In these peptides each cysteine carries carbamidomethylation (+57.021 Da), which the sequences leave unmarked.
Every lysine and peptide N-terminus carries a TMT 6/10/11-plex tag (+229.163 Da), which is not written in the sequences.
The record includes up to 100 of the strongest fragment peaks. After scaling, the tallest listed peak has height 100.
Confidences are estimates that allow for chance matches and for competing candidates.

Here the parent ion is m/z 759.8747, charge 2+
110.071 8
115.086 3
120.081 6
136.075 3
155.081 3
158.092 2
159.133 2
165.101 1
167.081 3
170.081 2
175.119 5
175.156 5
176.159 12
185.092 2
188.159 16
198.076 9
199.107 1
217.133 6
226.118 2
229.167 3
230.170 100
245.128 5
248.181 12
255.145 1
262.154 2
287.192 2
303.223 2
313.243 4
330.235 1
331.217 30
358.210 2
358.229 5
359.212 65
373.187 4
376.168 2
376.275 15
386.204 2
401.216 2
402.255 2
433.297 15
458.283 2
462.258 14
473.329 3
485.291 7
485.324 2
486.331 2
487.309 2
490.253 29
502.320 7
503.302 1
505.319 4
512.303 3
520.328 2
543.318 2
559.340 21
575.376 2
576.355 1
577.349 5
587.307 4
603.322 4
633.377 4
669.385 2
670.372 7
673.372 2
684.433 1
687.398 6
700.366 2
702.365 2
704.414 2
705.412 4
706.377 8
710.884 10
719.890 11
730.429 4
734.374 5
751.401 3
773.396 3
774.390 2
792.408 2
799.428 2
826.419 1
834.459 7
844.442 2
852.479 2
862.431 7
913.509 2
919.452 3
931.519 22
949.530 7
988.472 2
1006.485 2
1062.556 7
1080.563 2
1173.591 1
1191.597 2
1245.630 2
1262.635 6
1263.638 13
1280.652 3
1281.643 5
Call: EMPFQGS[Phospho]GK 0.99
Mods: phosphorylation on S7 | Theoretical neutral mass: 1517.7355 Da | Backbone bonds with an ion: 8 of 8 | Order not shown by the fragments: none
Interpreted peaks:
| m/z | ion |
|---|---|
| 230.170 | cleaved tag |
| 359.212 | b1 |
| 331.217 | a1 |
| 490.253 | b2 |
| 931.519 | y7-H3PO4 |
| 559.340 | y4-H3PO4 |
| 376.275 | y1 |
| 433.297 | y2 |
| 462.258 | a2 |
| 710.884 | prec-H3PO4(2+) |
| 706.377 | a4 |
| 834.459 | y6-H3PO4 |
| 502.320 | y3-H3PO4 |
| 862.431 | b5 |
| 1062.556 | y8-H3PO4 |
| 687.398 | y5-H3PO4 |
| 120.081 | immonium F |
| 217.133 | int. PF-CO |
| 734.374 | b4 |
| 245.128 | int. PF |
| 587.307 | b3 |
| 373.187 | int. PFQ |
| 919.452 | b6 |
| 988.472 | b7-H3PO4 |
| 376.168 | int. MPF |

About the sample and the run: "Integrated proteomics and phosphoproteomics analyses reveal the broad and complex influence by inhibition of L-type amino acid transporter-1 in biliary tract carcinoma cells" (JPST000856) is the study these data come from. The sample comes from Homo sapiens. Sample conditions: strain: KKU-100; material: biliary tract cancer cells; extract: IMAC phosphopeptide enrichment. Protein cleavage by trypsin. MS instrument: Q Exactive.